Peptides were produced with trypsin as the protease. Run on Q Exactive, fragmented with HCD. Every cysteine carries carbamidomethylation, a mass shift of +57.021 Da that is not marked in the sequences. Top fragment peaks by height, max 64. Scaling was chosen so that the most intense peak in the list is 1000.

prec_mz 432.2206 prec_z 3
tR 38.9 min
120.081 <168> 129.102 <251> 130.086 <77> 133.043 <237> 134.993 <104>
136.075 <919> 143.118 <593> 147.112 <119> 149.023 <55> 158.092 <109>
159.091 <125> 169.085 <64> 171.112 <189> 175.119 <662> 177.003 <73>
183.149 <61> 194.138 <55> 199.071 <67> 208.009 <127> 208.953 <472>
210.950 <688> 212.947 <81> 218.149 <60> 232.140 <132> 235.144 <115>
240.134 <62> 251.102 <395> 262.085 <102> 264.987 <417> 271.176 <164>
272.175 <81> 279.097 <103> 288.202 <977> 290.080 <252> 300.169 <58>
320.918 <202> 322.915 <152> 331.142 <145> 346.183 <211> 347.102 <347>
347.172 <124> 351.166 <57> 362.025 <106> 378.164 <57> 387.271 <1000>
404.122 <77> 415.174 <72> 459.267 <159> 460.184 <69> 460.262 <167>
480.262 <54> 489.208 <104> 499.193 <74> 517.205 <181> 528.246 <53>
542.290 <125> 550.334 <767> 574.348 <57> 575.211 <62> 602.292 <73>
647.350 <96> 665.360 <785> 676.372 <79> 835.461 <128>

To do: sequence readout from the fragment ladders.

Given a precursor m/z of 432.2206 and a charge of 3+, the neutral mass equals 1293.640 Da.

y ladder, starting at 19.018 for water plus a proton, read from the C-terminus:
y1 175.119: +156.101 = R
y2 288.202: +113.083 = L/I
y3 387.271: +99.069 = V
y4 550.334: +163.063 = Y
y5 665.360: +115.026 = D
y7 835.461: +170.101 = perhaps A + V, or G + L/I (order unknown)
The whole peptide (MH+) lies 459.19 above the last y ion, matching a gap of unknown composition

b ladder, read from the N-terminal end, beginning with a proton (1.007):
b2 171.112: +170.105 = perhaps A + V, or G + L/I (order unknown)
b3 331.142: +160.030 = C(+57.02)
b4 460.184: +129.042 = E
b5 517.205: +57.021 = G

Between the cleavages of b 517.205 and y 665.360, by the precursor mass: 113.09 = L/I

That gives {170.105}CEGLDYVLR; these steps do not settle the rest. Leu and Ile weigh the same, so both are written L.

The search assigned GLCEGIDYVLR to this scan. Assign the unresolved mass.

The gap of 170.105 is GL, calculated 170.106.
The peptide's calculated mass is 1293.639 Da.

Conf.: firm, 99%
Identified fragments:
m/z 133.043: C(cam) immonium
m/z 136.075: Y immonium
m/z 143.118: a2
m/z 158.092: y1-NH3
m/z 171.112: b2
m/z 175.119: y1
m/z 194.138: y3++
m/z 251.102: int DY-CO
m/z 262.085: int CE-CO
m/z 271.176: y2-NH3
m/z 279.097: int DY
m/z 288.202: y2
m/z 290.080: int CE
m/z 331.142: b3
m/z 347.102: int CEG
m/z 378.164: int DYV
m/z 387.271: y3
m/z 460.184: b4
m/z 489.208: a5
m/z 499.193: b5-H2O
m/z 517.205: b5
m/z 550.334: y4
m/z 647.350: y5-H2O
m/z 665.360: y5
m/z 835.461: y7